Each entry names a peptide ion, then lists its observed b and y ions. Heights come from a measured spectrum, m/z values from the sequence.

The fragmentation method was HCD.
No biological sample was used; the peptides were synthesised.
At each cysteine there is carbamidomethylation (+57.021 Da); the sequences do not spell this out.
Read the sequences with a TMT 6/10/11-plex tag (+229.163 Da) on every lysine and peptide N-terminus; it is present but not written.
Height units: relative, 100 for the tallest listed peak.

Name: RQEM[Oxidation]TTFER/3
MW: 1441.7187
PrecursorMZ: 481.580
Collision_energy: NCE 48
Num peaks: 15
175.12 100 y1
193.64 19 b1++
226.12 7 y3++
257.67 11 b2++
304.16 17 y2
322.19 28 b3++
386.27 24 b1
395.71 2 b4++
446.23 3 b5++
451.23 33 y3
496.76 1 b6++
514.33 2 b2
552.28 57 y4
643.37 2 b3
653.33 17 y5

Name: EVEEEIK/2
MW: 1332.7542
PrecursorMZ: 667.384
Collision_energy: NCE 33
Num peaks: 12
359.21 100 b1
376.28 91 y1
458.28 54 b2
489.36 62 y2
587.32 55 b3
618.40 40 y3
716.37 42 b4
747.45 43 y4
845.41 65 b5
876.49 47 y5
958.49 39 b6
975.56 52 y6

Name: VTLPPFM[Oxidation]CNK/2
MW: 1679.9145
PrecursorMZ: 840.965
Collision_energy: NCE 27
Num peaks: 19
329.24 26 b1
376.28 7 y1
430.29 37 b2
490.32 4 y2
521.26 2 y6++
543.37 100 b3
569.78 38 y7++
626.33 1 y8++
640.42 5 b4
650.35 6 y3
797.38 1 y4
884.54 2 b6
944.45 1 y5
1031.58 1 b7
1041.51 8 y6
1138.56 75 y7
1251.64 5 y8
1305.65 1 b9
1352.69 11 y9

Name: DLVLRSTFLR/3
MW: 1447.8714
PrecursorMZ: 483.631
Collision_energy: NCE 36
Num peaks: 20
175.12 98 y1
288.20 9 y2
345.20 51 b1
390.23 5 y6++
413.77 24 b5++
435.27 21 y3
446.77 8 y7++
457.29 10 b6++
458.28 89 b2
496.31 8 y8++
507.81 31 b7++
536.32 24 y4
552.85 91 y9++
557.35 100 b3
581.35 80 b8++
623.35 81 y5
637.89 43 b9++
670.43 22 b4
1014.61 2 b7
1161.68 5 b8

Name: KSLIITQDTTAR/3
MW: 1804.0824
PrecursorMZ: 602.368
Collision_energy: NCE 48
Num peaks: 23
175.12 71 y1
246.16 14 y2
294.22 18 b1++
337.73 81 b2++
347.20 9 y3
394.28 100 b3++
448.25 66 y4
450.82 67 b4++
507.36 17 b5++
557.88 6 b6++
563.28 9 y5
587.43 12 b1
621.91 1 b7++
674.46 14 b2
679.43 6 b8++
691.34 6 y6
787.54 11 b3
792.38 11 y7
900.63 6 b4
905.47 6 y8
1018.55 3 y9
1131.64 1 y10
1218.67 2 y11

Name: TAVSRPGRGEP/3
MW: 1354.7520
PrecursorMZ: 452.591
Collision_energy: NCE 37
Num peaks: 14
116.07 11 y1
331.22 20 b1
384.71 8 y7++
402.26 100 b2
449.77 13 b7++
458.24 29 y4
477.76 5 y9++
501.32 84 b3
513.28 19 y10++
588.36 68 b4
612.31 11 y6
768.41 7 y7
855.44 13 y8
1025.55 10 y10

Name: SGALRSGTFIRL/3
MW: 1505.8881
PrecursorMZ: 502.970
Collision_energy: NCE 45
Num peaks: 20
132.10 4 y1
288.20 14 y2
317.20 7 b1
357.73 12 b5++
374.22 35 b2
401.29 7 y3
429.75 4 b7++
445.26 100 b3
475.28 3 y8++
480.28 29 b8++
548.36 9 y4
553.81 26 b9++
558.34 22 b4
595.85 2 y11++
610.35 10 b10++
649.40 4 y5
706.42 9 y6
793.46 17 y7
959.55 2 b8
1106.62 1 b9